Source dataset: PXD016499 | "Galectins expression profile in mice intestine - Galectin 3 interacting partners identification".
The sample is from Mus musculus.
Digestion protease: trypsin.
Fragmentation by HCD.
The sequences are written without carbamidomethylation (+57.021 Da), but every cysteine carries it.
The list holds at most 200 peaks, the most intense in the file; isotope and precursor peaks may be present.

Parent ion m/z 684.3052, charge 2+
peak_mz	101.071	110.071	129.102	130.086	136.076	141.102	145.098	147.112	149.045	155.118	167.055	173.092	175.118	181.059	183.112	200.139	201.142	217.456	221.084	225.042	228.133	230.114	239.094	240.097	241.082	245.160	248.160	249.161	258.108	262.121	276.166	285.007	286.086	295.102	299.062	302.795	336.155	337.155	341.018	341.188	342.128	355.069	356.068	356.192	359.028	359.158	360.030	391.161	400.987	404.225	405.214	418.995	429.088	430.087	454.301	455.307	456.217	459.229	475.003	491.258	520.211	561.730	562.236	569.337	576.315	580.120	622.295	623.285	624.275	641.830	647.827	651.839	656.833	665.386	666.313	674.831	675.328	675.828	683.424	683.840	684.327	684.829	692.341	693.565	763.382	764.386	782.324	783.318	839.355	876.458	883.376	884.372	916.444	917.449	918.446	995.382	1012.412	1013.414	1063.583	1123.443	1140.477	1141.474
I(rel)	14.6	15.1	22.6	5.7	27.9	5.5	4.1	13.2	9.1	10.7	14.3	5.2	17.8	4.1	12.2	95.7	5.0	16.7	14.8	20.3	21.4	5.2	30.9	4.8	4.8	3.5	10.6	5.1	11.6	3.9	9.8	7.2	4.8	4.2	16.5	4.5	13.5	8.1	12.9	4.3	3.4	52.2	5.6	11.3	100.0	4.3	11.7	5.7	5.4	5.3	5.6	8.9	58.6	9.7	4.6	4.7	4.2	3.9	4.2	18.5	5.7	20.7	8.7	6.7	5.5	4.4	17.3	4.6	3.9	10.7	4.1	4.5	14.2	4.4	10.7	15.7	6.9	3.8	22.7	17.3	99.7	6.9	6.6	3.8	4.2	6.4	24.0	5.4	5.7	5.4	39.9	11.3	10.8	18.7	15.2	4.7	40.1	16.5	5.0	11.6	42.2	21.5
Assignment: NIQETCMSQTR
Match confidence: firm
Theoretical neutral mass: 1366.5969 Da; Explained intensity: 32%; Cleavages seen: 9 of 10; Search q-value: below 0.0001; Taxon: Mus musculus; Measured neutral mass: 1366.596 Da; Residues the ladder does not order: N1-I2
Assigned peaks: 101.07 Q immonium, 175.12 y1, 200.14 a2, 201.14 a2 isotope, 228.13 b2, 276.17 y2, 356.19 b3, 359.16 int(QET), 404.23 y3, 491.26 y4, 561.73 y9-H2O++, 562.24 y9-H2O++ isotope, 622.30 y5, 782.32 y6, 883.38 y7, 884.37 y7 isotope, 995.38 y8-NH3, 1012.41 y8, 1013.41 y8 isotope, 1123.44 y9-NH3, 1140.48 y9, 1141.47 y9 isotope